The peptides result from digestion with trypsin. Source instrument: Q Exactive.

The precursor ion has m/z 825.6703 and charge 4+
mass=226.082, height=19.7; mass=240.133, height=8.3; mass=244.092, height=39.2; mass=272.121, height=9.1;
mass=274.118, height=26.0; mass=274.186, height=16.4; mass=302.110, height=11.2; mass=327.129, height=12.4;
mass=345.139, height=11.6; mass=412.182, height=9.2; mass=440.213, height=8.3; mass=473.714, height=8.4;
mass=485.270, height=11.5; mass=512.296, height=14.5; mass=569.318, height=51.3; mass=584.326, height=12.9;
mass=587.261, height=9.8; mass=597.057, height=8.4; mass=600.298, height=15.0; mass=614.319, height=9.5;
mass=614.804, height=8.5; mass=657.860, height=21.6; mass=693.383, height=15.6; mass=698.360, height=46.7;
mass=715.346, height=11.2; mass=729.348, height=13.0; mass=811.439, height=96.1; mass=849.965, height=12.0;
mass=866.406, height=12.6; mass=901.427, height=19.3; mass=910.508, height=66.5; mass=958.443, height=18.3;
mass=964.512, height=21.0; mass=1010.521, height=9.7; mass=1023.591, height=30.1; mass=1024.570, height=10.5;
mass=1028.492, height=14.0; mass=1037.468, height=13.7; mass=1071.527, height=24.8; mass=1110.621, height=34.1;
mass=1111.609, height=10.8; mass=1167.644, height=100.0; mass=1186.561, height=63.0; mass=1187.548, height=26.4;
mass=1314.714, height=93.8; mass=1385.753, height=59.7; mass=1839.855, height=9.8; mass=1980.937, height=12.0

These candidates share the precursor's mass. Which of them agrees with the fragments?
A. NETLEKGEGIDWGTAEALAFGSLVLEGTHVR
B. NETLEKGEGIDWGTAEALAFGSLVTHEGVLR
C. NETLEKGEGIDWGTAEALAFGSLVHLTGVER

Final answer: A, NETLEKGEGIDWGTAEALAFGSLVLEGTHVR. The matched b and y ions number 23 for A, 21 for B and 21 for C.

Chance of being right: 0.99
Peak assignments:
mz,ion
226.082,b2-H2O
244.092,b2
272.121,internal AEA
274.186,y2
327.129,b3-H2O
345.139,b3
440.213,b4-H2O
512.296,y4
569.318,y5
584.326,y11++
587.261,b5
657.860,y12++
693.383,y13++
698.360,y6
811.439,y7
849.965,y16++
901.427,b8
910.508,y8
958.443,b9
964.512,y19++
1023.591,y9
1071.527,b10
1110.621,y10
1167.644,y11
1186.561,b11
1314.714,y12
1385.753,y13